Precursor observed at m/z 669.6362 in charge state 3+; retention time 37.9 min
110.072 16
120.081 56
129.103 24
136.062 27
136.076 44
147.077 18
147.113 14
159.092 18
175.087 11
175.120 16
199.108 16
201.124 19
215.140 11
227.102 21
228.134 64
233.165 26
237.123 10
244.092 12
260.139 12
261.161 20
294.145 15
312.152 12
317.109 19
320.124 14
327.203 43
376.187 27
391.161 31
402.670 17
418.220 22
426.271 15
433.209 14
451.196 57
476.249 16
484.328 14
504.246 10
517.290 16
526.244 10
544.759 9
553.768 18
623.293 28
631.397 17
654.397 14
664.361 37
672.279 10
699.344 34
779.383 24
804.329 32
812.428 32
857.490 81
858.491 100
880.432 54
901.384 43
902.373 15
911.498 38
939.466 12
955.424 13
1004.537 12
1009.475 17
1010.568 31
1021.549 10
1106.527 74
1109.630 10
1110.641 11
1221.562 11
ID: PPFSGHYDPETDFVWGR (99%)
Error: -4.5 ppm
Share of listed intensity explained: 38%
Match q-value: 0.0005
Species: Saccharomyces cerevisiae
Cleavage: one end was not made by the enzyme
Residues whose order the peaks leave open: P2-H6, W15-G16
Annotation: y1 (175.12); y3 (418.22); y4 (517.29); y5 (664.36); y6 (779.38); y7 (880.43); y8 (1009.48); y9 (1106.53); y9(2+) (553.77); y10 (1221.56); y16(2+) (955.42); b6 (623.29); b6(2+) (312.15); b8 (901.38); b8(2+) (451.20); b12(2+) (672.28); y9-H2O(2+) (544.76); internal-PFSGH (526.24); imm. H (110.07); imm. F (120.08); imm. Y (136.08); imm. W (159.09)

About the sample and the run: Sample origin: Saccharomyces cerevisiae. Yeast grown in YPD to OD600 1.0; bead-beater lysis; anti-FLAG or IgG bead pull-down of tagged bait; on-bead reduction, alkylation, trypsin digestion; C18 desalting; nanoLC (PepMap C18, 70 min gradient) on Q Exactive HF, DDA; Proteome Discoverer search with phosphosites. Digestion: trypsin. The peptide ions were fragmented by HCD; the mass spectrometer was Q Exactive HF.